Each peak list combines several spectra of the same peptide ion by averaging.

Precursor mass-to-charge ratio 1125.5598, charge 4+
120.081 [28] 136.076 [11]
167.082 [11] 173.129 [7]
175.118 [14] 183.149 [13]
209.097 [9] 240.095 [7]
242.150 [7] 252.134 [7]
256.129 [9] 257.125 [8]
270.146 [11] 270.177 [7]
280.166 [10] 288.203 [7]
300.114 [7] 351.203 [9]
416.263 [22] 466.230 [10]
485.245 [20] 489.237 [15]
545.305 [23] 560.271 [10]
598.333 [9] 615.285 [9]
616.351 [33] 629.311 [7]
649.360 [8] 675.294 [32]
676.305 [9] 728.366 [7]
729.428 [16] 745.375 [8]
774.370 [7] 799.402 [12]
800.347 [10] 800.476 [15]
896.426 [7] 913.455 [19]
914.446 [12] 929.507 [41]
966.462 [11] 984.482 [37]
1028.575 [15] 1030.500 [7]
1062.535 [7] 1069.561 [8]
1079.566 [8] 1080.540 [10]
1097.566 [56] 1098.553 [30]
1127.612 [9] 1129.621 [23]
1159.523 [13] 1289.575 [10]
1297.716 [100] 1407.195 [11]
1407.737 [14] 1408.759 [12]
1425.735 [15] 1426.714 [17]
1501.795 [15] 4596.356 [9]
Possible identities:
1) IAPASM[Oxidation]EIN[Deamidated]ALPSIADIPLYDADVQQEDGFPATVEALAEQIR, probability 0.90
Modified residues: oxidation on M6 and deamidation on N9 | Chemical formula: C198H312N48O69S | Share of listed intensity explained: 53% | Order taken from the database: I1-I14, A15-D28, G29-F30, P31-A32, E35-A36
Peaks accounted for: 1297.716 -> y12, 929.507 -> y8, 616.351 -> y5, 675.294 -> int(PLYDAD), 120.081 -> imm. F, 545.305 -> y4, 1129.621 -> y10, 416.263 -> y3, 729.428 -> y6, 1501.795 -> y14, 1425.735 -> b14, 1028.575 -> y9, 489.237 -> int(PLYD), 1407.737 -> b14-H2O, 175.118 -> y1, 1408.759 -> b14-H2O iso1, 270.146 -> int(PAT), 136.076 -> imm. Y, 560.271 -> int(PLYDA), 598.333 -> y5-H2O, 256.129 -> int(PAS), 676.305 -> int(PLYDAD) iso1, 649.360 -> y12++, 257.125 -> int(QQ), 242.150 -> int(QI), 252.134 -> int(PAT-H2O), 288.203 -> y2

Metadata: Origin (species): Escherichia coli. These are HCD spectra.